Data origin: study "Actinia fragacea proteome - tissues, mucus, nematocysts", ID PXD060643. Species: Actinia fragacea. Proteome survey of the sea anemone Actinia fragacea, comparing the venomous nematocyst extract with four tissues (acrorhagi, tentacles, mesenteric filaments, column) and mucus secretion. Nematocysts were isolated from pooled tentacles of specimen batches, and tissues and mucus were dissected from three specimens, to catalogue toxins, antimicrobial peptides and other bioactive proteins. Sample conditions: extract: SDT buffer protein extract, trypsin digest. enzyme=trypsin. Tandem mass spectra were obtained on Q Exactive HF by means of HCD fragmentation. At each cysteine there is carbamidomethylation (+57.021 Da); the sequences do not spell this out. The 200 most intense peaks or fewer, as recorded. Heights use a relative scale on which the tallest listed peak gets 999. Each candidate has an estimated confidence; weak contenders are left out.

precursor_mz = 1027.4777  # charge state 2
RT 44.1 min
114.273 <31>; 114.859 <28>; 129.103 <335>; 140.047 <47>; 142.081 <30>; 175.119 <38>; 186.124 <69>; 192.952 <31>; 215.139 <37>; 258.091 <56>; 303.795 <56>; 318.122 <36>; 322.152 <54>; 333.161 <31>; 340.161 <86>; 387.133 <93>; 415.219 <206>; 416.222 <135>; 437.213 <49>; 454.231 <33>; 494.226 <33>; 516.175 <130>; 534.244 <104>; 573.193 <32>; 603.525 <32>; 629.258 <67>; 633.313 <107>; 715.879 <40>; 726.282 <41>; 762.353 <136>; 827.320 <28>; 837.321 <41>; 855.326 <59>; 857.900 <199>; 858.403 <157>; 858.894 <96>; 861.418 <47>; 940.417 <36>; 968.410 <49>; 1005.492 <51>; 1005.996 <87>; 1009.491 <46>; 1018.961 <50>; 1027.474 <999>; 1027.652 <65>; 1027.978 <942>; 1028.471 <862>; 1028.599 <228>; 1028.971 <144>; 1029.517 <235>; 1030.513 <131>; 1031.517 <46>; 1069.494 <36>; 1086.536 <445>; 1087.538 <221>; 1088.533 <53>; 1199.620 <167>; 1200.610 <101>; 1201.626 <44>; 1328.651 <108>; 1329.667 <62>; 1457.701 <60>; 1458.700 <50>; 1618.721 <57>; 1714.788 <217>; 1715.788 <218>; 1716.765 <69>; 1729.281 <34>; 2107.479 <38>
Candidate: GN[-17.0265]GKPCEELGPAVEVAQCR
Chance of being right: 0.65
Neutral mass: 2052.941 Da
Ion assignments: p++ = 1027.47 | p++ isotope = 1027.98 | p++ 2nd isotope = 1028.47 | y10 = 1086.54 | y9 = 1029.52 | y10 isotope = 1087.54 | y15 isotope = 1715.79 | y15 = 1714.79 | y15++ = 857.90 | y11 = 1199.62 | y15++ isotope = 858.40 | p++ 3rd isotope = 1028.97 | y6 = 762.35 | y9 isotope = 1030.51 | int PCEE = 516.18 | y12 = 1328.65 | y5 = 633.31 | y4 = 534.24 | int PCE = 387.13 | b4 = 340.16 | int GK = 186.12 | int PCEEL = 629.26 | y13 = 1457.70 | b8 = 855.33 | int PC = 258.09 | b4-H2O = 322.15 | y10 2nd isotope = 1088.53 | p-NH3++ = 1018.96 | y13 isotope = 1458.70 | b5 = 437.21 | b9 = 968.41 | y7 = 861.42 | y9 2nd isotope = 1031.52 | b7 = 726.28 | b8-H2O = 837.32 | y1 = 175.12 | b18++ = 940.42 | y10-NH3 = 1069.49 | y2-NH3 = 318.12